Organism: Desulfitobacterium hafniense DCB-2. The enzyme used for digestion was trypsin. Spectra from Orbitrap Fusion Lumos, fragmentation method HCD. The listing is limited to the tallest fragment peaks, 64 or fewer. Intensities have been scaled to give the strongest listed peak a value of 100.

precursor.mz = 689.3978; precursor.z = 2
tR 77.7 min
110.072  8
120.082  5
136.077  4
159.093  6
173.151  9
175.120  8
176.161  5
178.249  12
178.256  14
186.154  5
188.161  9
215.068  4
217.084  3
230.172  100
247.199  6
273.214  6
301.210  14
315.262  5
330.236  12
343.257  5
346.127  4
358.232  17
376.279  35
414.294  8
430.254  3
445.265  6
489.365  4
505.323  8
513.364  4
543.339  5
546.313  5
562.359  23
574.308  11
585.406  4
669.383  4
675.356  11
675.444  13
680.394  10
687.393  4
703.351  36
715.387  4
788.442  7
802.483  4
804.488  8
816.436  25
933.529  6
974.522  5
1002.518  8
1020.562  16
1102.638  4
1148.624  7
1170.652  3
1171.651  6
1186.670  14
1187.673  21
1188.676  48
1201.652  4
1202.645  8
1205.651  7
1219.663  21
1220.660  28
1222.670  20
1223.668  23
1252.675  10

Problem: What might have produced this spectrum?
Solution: (tmt)-QSEELWK(tmt), probability 99%

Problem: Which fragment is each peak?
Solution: 376.279 -> y1 | 562.359 -> y2 | 675.444 -> y3 | 804.488 -> y4 | 933.529 -> y5 | 1020.562 -> y6 | 358.232 -> b1 | 445.265 -> b2 | 574.308 -> b3 | 703.351 -> b4 | 816.436 -> b5 | 1002.518 -> b6 | 330.236 -> a1 | 546.313 -> a3 | 675.356 -> a4 | 788.442 -> a5 | 974.522 -> a6 | 680.394 -> precursor-H2O(2+) | 346.127 -> internal-SEE | 159.093 -> W immonium | 230.172 -> whole tag

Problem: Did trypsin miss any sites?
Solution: None.